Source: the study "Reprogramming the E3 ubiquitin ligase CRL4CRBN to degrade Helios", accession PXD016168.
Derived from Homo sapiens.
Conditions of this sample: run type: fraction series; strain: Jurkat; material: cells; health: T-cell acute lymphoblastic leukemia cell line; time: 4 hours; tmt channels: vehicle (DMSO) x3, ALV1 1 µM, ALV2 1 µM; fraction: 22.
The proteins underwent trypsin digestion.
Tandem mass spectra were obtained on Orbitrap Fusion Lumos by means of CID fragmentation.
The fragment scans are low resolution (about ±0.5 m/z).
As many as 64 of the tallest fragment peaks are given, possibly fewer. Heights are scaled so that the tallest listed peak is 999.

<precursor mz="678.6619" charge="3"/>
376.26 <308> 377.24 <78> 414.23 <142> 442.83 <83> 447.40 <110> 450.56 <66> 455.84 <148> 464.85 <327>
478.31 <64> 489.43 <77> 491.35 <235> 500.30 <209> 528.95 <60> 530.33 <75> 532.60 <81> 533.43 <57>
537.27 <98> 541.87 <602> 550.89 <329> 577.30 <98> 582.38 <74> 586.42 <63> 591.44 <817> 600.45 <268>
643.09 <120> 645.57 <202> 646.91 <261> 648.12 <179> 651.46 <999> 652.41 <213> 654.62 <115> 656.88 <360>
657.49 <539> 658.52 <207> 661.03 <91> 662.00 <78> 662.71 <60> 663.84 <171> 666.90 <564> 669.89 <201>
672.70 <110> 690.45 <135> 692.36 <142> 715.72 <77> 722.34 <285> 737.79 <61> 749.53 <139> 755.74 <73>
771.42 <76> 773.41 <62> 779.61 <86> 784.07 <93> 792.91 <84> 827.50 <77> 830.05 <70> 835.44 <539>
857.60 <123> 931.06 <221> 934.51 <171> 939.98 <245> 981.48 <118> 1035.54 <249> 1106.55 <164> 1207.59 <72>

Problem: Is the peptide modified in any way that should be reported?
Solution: Yes. The peptide carries the following: a TMT 6/10/11-plex tag on the N-terminus, carbamidomethylation on C4 and oxidation on M15.

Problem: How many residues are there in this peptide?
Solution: 16 amino acid residues.

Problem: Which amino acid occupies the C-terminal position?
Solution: That is histidine (H).

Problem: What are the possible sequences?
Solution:
1. (tmt)-NSVC(cam)HTATVIANSFM(ox)H 99%

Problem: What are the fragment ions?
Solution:
- b2-NH3 or b5²⁺, 414.23
- b6²⁺, 464.85
- b7²⁺, 500.30
- b3, 530.33
- y4, 537.27
- b8-H2O²⁺, 541.87
- b8²⁺, 550.89
- b9-H2O²⁺, 591.44
- b9²⁺, 600.45
- y5, 651.46
- y5 isotope, 652.41
- b10²⁺, 656.88
- y12-H2O²⁺, 663.84
- b4, 690.45
- b11²⁺, 692.36
- y6, 722.34
- b12²⁺, 749.53
- b13-H2O²⁺, 784.07
- b13²⁺, 792.91
- b5, 827.50
- y7, 835.44
- b14-H2O²⁺, 857.60
- b15-H2O²⁺, 931.06
- y8, 934.51
- b15²⁺, 939.98
- b7-H2O, 981.48
- y9, 1035.54
- y10, 1106.55
- y11, 1207.59

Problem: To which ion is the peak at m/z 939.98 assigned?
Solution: mz=939.98; ion=b15²⁺; description=the first 15 residues (NSVCHTATVIANSFM), charge 2+

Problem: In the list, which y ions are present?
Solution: y4, y5, y6, y7, y8, y9, y10 and y11.